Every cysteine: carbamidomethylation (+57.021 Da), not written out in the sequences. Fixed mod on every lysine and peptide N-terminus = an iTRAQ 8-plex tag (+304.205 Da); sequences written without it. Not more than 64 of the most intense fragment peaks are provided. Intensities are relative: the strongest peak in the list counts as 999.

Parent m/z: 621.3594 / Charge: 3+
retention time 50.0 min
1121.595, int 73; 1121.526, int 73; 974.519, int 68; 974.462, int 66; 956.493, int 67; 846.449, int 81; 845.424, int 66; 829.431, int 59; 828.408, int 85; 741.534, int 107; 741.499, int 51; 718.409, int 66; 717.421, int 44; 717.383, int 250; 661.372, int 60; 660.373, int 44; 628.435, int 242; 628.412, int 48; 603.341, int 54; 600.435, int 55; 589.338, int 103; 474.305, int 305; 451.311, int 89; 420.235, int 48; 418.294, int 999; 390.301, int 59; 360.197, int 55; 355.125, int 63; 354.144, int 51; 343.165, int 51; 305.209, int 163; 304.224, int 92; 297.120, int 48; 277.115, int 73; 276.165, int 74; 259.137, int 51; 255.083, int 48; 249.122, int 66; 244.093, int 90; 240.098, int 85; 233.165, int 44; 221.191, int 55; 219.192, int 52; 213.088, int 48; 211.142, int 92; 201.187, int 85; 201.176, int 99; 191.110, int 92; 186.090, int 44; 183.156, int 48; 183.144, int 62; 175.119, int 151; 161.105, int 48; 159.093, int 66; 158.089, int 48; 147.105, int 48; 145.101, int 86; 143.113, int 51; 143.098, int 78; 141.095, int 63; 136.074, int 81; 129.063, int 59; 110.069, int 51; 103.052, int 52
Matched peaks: 175.119 y1 +R, 276.165 y2 +T, 474.305 y4 +VV, 589.338 y5 +D, 660.373 y6 +A, 717.383 y7 +G, 418.294 b1 +I, 628.435 b3 +PL, 158.089 y1-NH3, 259.137 y2-NH3, 828.408 y8-NH3, 956.493 y9-H2O, 390.301 a1, 600.435 a3, 186.090 int QG, 211.142 int PL, 244.093 int GAD
Ranked matches:
  IPLLFEQGADVVTR 99%
Elemental formula: C78[13C]7H140N21[15N]O24
Theoretical neutral mass: 1861.0616 Da
Intensity explained: 47%
Bonds covered: 8 of 13
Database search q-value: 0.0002
Protein match: DNA topoisomerase 6 subunit B (TOP6B, A0A445CGA7)
Neutral mass: 1861.056 Da

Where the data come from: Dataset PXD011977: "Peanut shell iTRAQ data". Sample from Arachis hypogaea. The proteins underwent trypsin digestion. Acquisition was done on TripleTOF 5600.